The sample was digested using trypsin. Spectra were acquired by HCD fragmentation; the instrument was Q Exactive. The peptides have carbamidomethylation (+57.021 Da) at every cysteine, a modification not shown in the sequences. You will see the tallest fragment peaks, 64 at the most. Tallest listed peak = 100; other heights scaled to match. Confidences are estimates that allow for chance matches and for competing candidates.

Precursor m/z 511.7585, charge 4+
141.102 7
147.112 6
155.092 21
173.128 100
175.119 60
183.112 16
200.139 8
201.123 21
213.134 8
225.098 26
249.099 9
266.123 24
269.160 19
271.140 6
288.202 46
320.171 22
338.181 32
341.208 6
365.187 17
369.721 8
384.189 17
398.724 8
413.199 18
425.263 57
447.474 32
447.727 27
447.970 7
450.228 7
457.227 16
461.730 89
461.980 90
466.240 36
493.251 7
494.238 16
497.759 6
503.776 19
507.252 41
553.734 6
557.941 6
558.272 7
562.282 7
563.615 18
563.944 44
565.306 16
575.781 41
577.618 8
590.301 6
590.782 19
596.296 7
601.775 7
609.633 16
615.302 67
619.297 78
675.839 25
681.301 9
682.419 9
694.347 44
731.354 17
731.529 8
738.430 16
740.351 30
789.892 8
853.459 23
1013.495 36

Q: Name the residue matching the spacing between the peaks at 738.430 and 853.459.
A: The gap equals 115.029 and corresponds to aspartate (D), which has a residue mass of 115.027.

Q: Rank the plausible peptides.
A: SLHQVEISHCDAK[GG]HIR
How sure: 0.99

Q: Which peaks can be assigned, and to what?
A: a2 173.128; y1 175.119; b2-H2O 183.112; b2 201.123; y3++ 213.134; SH internal 225.098; HQ internal 266.123; y2 288.202; b3-H2O 320.171; b3 338.181; y5++ 369.721; y8+++ 384.189; y9+++ 413.199; y3 425.263; y14++++ 461.730; y14++++ isotope 461.980; b4 466.240; HQVE internal 494.238; y7++ 507.252; b5 565.306; y8++ 575.781; y14+++ 615.302; y9++ 619.297; y10++ 675.839; b6 694.347; y11-H2O++ 731.354; y5 738.430; y11++ 740.351; y12++ 789.892; y6 853.459; y7 1013.495